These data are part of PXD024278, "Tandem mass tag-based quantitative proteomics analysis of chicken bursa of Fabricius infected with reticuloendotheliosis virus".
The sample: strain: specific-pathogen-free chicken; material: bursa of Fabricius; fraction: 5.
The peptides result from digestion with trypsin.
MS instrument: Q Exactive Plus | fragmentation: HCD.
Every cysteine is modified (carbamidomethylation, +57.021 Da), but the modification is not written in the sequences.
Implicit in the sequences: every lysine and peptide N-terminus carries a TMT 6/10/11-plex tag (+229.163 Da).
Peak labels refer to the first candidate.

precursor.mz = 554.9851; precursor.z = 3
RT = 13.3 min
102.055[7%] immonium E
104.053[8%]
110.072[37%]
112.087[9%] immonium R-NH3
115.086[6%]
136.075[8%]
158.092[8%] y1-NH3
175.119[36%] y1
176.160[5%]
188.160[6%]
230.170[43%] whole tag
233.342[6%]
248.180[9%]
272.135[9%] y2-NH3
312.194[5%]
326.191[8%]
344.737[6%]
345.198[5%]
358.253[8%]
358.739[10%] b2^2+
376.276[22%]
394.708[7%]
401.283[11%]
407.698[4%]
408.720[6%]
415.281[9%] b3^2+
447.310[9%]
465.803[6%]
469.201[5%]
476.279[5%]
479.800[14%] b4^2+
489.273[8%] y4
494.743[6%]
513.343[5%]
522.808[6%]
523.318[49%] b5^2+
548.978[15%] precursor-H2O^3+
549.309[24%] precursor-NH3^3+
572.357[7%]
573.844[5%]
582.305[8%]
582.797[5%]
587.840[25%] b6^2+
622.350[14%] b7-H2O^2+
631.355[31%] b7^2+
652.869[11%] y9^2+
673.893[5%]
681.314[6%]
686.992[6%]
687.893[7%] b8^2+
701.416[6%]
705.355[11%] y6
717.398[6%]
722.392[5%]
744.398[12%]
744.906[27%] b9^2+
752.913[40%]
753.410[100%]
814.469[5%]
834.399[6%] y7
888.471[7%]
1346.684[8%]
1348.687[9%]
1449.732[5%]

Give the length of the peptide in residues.
10 residues long.

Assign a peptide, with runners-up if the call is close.
EKLESESLNR 99%

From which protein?
MUM1 like 1 (MUM1L1, F1NYK8), residues 140 to 149.

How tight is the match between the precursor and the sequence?
Theory gives m/z 554.9857; the error is then -1.2 ppm.

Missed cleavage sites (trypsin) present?
The peptide has 1, after K2.

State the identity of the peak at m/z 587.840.
m/z 587.840 is b6^2+: the first 6 residues (EKLESE), charge 2+.